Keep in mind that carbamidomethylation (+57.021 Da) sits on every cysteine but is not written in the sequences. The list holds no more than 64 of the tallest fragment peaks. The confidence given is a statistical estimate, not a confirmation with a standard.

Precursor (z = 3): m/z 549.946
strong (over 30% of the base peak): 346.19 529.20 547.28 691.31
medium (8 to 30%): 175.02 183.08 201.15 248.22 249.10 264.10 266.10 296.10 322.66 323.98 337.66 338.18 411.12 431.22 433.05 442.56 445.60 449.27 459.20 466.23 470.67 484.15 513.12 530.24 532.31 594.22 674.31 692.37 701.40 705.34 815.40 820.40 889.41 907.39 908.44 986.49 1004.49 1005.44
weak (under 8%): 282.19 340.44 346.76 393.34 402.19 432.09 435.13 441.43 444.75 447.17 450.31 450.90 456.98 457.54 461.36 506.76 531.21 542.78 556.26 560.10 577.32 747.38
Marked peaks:
ion	m/z
y1	175.02
y2	338.18
y3	466.23
y4	594.22
y5	691.31
y6	820.40
y7	907.39
y8	1004.49
b2	266.10
b5	547.28
b6(2+)	322.66
y4-NH3	577.32
y5-NH3	674.31
y7-H2O	889.41
y8-H2O	986.49
b4-NH3	459.20
b5-H2O	529.20
y5(2+) or b3-NH3	346.19
y5 iso1	692.37
y7 iso1	908.44
y8 iso1	1005.44
Best match: QHPIAPPSEPQQYR
Probability: 99%
Other contenders: none found
Monoisotopic mass: 1646.8165 Da | Backbone bonds with an ion: 10 of 13 | Species: Trichodesmium erythraeum | Precursor neutral mass: 1646.816 Da | Residues the ladder does not order: Q1-H2, P3-A5

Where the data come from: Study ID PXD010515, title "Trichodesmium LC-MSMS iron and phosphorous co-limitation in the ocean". The sample is from Trichodesmium erythraeum IMS101. The sample: strain: IMS101. Protease: trypsin. The peptides were measured on Orbitrap Fusion. Fragment masses are of low resolution, good to about 0.5 m/z.